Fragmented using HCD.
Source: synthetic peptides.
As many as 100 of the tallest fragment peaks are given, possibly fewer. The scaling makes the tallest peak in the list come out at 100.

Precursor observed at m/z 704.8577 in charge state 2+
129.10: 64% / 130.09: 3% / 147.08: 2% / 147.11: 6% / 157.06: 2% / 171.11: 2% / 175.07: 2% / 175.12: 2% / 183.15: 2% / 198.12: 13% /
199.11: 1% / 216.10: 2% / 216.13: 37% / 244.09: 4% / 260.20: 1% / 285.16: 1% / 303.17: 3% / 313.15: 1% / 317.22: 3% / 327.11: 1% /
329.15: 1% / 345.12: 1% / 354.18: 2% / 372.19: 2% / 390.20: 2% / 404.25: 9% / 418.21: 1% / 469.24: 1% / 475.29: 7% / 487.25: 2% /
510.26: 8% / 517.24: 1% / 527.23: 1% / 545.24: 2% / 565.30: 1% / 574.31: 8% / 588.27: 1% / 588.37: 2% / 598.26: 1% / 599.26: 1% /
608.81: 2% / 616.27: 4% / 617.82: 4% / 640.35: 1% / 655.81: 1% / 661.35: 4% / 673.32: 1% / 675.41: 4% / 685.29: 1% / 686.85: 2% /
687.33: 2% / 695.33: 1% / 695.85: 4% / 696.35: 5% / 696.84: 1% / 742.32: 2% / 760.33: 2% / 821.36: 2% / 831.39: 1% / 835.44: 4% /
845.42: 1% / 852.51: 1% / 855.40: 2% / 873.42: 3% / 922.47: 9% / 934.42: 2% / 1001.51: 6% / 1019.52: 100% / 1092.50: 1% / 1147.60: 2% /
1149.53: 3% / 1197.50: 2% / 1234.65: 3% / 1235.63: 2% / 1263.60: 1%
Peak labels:
147.11: y1
260.20: y2
317.22: y3
404.25: y4
475.29: y5
588.37: y6
675.41: y7
835.44: y8
922.47: y9
1019.52: y10
510.26: y10^2
1147.60: y11
574.31: y11^2
1234.65: y12
617.82: y12^2
661.35: y13^2
175.07: b2
390.20: b4
487.25: b5
934.42: b9
1092.50: b11
1149.53: b12
129.10: y1-H2O
130.09: y1-NH3
1001.51: y10-H2O
565.30: y11-H2O^2
608.81: y12-H2O^2
157.06: b2-H2O
244.09: b3-H2O
372.19: b4-H2O
469.24: b5-H2O
147.08: a2
695.85: prec-H2O^2
696.35: prec-NH3^2
171.11: int GL
198.12: int SK-H2O
216.10: int ASG
216.13: int SK
285.16: int SSK-H2O
303.17: int SSK
327.11: int PSC[Carbamidomethyl]-H2O
345.12: int PSC[Carbamidomethyl]
545.24: int PSC[Carbamidomethyl]SL
616.27: int PSC[Carbamidomethyl]SLA
Putative peptide: SSSKPSC[Carbamidomethyl]SLASGLK [99%]
Calculated monoisotopic mass: 1407.7028 Da; Explained intensity: 89%; Cleavages seen: 13 of 13; Neutral mass: 1407.701 Da